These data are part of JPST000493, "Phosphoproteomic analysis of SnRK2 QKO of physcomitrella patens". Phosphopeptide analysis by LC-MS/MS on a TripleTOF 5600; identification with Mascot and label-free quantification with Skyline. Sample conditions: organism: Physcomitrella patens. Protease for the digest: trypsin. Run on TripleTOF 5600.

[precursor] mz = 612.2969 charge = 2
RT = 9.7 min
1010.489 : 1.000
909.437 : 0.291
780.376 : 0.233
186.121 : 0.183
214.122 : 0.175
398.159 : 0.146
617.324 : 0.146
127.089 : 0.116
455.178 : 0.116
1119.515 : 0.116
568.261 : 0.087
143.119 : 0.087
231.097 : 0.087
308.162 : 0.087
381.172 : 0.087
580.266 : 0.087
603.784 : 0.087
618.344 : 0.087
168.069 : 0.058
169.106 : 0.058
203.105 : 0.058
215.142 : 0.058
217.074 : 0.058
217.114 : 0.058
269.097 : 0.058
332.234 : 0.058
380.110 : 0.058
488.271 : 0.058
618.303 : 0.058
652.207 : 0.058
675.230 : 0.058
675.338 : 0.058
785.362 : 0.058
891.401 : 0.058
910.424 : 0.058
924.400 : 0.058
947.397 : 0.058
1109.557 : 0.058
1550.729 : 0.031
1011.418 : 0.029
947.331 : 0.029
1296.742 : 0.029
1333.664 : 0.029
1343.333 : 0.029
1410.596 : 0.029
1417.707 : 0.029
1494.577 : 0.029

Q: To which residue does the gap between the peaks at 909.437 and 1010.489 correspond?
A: Observed difference: 101.052. Matching residue: threonine (T). Residue mass: 101.048.

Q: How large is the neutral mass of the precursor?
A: Subtract 1.00728 from the m/z and multiply the result by 2: 1222.579 Da.

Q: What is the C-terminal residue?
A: R (arginine).

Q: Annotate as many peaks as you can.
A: 617.324 is y5, 780.376 is y6 +Y, 909.437 is y7 +E, 1010.489 is y8 +T, 1109.557 is y9 +V, 214.122 is b2 +NV, 186.121 is a2, 603.784 is precursor-NH3++

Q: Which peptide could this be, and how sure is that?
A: NVTEYEELAR 98%